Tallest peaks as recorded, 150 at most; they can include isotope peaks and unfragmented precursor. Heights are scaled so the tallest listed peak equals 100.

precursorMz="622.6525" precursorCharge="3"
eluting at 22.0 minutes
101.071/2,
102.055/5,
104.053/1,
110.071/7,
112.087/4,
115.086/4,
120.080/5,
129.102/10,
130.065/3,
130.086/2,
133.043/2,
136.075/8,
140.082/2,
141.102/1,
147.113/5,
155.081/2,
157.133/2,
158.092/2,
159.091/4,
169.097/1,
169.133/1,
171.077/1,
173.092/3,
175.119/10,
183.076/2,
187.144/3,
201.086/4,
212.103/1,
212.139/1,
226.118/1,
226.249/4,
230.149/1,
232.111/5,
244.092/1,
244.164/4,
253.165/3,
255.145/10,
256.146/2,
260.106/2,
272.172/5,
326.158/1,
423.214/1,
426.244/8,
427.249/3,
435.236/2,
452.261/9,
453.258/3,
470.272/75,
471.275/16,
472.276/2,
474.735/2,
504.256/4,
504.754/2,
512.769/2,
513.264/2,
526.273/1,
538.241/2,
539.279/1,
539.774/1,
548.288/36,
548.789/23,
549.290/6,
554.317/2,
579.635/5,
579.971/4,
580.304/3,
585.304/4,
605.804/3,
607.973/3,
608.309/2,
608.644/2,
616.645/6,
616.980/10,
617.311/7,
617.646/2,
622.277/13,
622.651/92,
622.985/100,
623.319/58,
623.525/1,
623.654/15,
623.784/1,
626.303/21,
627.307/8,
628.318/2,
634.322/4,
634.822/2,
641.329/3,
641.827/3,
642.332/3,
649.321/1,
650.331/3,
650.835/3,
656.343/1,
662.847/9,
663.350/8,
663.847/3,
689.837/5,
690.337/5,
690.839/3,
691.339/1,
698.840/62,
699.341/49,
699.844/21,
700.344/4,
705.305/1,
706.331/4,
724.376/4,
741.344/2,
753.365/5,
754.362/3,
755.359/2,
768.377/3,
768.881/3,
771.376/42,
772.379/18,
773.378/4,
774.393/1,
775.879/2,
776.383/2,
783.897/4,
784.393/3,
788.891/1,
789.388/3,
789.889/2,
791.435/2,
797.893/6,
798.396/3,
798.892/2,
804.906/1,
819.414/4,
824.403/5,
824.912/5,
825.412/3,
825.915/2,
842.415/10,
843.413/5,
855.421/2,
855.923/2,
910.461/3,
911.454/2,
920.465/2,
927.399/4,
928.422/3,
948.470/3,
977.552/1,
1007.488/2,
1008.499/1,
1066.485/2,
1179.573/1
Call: EALRWDAPWRDPTPR
Confidence: 99%
Modifications: none
Calculated monoisotopic mass: 1864.9333 Da
Precursor mass error: +1.3 ppm
Bond coverage: 10 of 14
Neutral mass: 1864.936 Da
Order not fixed by the main ion series: L3-R4, P8-R10, P12-T13
Peak labels: 175.119: y1, 272.172: y2, 585.304: y5, 512.769: y8^2, 548.288: y9^2, 605.804: y10^2, 579.635: y14^3, 201.086: b2, 470.272: b4, 656.343: b5, 771.376: b6, 842.415: b7, 641.329: b10^2, 698.840: b11^2, 797.893: b13^2, 158.092: y1-17, 255.145: y2-17, 724.376: y6-17, 910.461: y7-17, 504.256: y8-17^2, 539.279: y9-18^2, 768.377: y12-17^2, 183.076: b2-18, 452.261: b4-18, 753.365: b6-18, 824.403: b7-18, 689.837: b11-18^2, 788.891: b13-18^2, 102.055: a1, 173.092: a2, 616.645: p-18^3, 616.980: p-17^3, 622.651: p^3, 141.102: internal AP-28, 169.097: internal AP, 112.087: R-17 immonium, 159.091: W immonium, 256.146: y2-17 iso1, 471.275: b4 iso1, 472.276: b4 iso2, 504.754: y8-17^2 iso1, 548.789: y9^2 iso1, 549.290: y9^2 iso2, 579.971: y14^3 iso1, 580.304: y14^3 iso2, 617.311: p-17^3 iso1, 617.646: p-17^3 iso2, 622.985: p^3 iso1, 623.319: p^3 iso2, 623.654: p^3 iso3, 641.827: b10^2 iso1, 642.332: b10^2 iso2, 690.337: b11-18^2 iso1, 690.839: b11-18^2 iso2, 691.339: b11-18^2 iso3, 699.341: b11^2 iso1, 699.844: b11^2 iso2, 700.344: b11^2 iso3, 754.362: b6-18 iso1, 755.359: b6-18 iso2, 768.881: y12-17^2 iso1, 772.379: b6 iso1, 773.378: b6 iso2, 789.388: b13-18^2 iso1, 789.889: b13-18^2 iso2, 798.396: b13^2 iso1, 798.892: b13^2 iso2, 825.412: b7-18 iso1, 843.413: b7 iso1

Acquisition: Cleaved with trypsin. Instrument of acquisition: Orbitrap Exploris 480.